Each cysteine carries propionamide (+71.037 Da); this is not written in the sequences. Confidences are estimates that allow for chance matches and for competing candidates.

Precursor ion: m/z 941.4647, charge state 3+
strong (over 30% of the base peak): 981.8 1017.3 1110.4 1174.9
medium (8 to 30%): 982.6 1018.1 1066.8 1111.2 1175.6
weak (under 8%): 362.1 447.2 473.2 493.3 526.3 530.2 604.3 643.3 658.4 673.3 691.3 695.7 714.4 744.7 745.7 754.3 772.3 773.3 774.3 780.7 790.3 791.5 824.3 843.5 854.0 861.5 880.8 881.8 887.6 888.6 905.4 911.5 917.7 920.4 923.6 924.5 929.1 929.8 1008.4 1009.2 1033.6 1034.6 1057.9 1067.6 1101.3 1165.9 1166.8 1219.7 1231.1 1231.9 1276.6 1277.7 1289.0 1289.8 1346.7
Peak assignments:
362.1 b3
604.3 b5
691.3 b6
772.3 b7-H2O
773.3 b7-H2O isotope
790.3 b7
791.5 b7 isotope
880.8 y17^2+
981.8 y19^2+
1017.3 y20^2+
1033.6 y9
1034.6 y9 isotope
1066.8 y21^2+
1110.4 y22^2+
1174.9 y23^2+
Best candidate: MDDLESVASDLSAVLGSVSPIKDMQSK
Probability: 0.99
Modifications: none
Molecular formula: C118H200N30O45S2
Monoisotopic mass: 2821.3725 Da
Precursor mass error: -0.1 ppm
Explained intensity: 64%
Measured neutral mass: 2821.372 Da
Order taken from the database: M1-D3, S9-D10, L11-V18, S19-K27

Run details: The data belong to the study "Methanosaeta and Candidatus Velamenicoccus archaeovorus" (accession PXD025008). Sample conditions: run type: fraction series; organism: Methanosaeta and Candidatus Velamenicoccus archaeovorus (enrichment culture); material: cells; medium: methanogenic medium with limonene as carbon source; extract: 10 000 S pellet (10kS cells); fraction: gel slice 02. Proteolysis was carried out with trypsin. MS/MS on LTQ Orbitrap Velos, fragmentation by CID. Expect fragment mass errors of up to 0.5 m/z.